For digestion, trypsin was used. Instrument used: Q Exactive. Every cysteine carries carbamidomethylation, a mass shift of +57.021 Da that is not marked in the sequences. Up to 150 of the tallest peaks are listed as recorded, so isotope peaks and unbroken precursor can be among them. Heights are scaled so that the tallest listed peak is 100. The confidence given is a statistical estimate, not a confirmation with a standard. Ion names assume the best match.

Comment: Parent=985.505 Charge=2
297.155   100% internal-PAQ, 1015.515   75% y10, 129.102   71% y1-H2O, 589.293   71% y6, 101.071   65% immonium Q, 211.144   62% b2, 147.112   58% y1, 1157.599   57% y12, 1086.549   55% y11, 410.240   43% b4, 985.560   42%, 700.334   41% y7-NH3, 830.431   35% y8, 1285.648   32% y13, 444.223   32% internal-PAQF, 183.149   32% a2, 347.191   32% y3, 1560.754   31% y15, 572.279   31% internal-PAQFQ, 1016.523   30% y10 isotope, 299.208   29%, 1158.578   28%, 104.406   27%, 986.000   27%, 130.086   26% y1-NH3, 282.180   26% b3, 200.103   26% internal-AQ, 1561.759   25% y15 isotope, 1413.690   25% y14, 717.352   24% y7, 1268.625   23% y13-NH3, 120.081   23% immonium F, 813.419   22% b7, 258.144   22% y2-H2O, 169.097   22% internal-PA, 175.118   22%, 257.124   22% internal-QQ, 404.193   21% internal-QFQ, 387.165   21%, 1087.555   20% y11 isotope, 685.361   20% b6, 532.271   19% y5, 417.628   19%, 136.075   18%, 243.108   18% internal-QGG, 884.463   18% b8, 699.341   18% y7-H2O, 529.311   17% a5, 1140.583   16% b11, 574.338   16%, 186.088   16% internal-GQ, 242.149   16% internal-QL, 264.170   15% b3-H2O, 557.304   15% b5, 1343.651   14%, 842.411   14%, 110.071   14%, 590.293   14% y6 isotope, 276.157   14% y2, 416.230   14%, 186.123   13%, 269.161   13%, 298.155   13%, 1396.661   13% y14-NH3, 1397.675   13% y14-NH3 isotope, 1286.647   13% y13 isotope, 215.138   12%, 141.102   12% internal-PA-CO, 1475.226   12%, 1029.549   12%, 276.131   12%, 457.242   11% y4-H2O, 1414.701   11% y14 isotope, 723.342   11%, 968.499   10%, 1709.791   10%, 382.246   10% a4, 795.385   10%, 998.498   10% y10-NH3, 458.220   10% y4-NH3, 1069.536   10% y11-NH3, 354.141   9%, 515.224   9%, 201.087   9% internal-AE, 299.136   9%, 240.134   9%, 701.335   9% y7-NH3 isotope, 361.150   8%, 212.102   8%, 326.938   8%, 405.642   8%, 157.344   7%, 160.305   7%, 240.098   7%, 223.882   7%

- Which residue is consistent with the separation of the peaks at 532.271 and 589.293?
  The match is glycine (G): gap 57.022, residue mass 57.021.

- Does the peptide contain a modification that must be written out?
  Modifications to report: none.

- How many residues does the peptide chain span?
  19 residues in total.

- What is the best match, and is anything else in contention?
  #1 LPAQFQQAAGQLQGGQAEK	almost certain

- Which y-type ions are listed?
  y1, y2, y3, y5, y6, y7, y8, y10, y11, y12, y13, y14 and y15.

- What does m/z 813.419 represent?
  m/z 813.419 is labelled b7, which refers to the first 7 residues (LPAQFQQ), charge 1+.